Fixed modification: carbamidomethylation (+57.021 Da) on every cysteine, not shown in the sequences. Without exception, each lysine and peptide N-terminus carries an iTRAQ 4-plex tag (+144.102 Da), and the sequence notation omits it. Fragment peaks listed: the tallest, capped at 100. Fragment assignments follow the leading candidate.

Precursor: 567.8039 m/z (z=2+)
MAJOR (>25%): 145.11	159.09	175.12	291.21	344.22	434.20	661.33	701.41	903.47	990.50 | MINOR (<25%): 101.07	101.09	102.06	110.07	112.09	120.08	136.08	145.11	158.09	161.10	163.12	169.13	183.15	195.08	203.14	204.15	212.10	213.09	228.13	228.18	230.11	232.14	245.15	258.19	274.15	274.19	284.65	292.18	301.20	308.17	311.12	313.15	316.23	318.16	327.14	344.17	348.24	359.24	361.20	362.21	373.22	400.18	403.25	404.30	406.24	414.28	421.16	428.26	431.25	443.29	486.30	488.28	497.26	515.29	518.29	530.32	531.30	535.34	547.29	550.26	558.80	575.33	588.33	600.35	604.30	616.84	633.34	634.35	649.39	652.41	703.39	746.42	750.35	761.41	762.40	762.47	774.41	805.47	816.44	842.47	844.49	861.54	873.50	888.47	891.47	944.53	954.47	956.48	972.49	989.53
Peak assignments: 175.12 -> y1+ +R, 361.20 -> y2+ +W, 531.30 -> y4+ +GL, 588.33 -> y5+ +G, 701.41 -> y6+ +L, 816.44 -> y7+ +D, 903.47 -> y8+ +S, 232.14 -> b1+ +S, 434.20 -> b3+ +SD, 547.29 -> b4+ +L, 604.30 -> b5+ +G, 661.33 -> b6+ +G, 774.41 -> b7+ +L, 158.09 -> y1-NH3+, 344.17 -> y2-NH3+, 204.15 -> a1+, 746.42 -> a7+, 558.80 -> prec-H2O++, 228.13 -> int. LGG, 112.09 -> immonium R-NH3, 159.09 -> immonium W, 145.11 -> tag ion
Match: SSDLGGLWR
P(correct): 99%
Formula: C47[13C]3H79N14[15N]O15 | Explained intensity: 38% | Bond coverage: 8 of 8 | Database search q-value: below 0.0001 | Protein match: Flavin-containing monooxygenase 1 (Fmo1, P50285) | Position in protein: 34-42 | Neutral mass: 1133.593 Da | Order not shown by the fragments: none

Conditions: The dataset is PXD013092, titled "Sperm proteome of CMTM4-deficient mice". The sample material stems from Mus musculus. Recorded for this sample: material: sperm; itraq mix: Cmtm4 knockout and wild type. The digest was prepared with trypsin. Measurements were performed with Q Exactive as the instrument.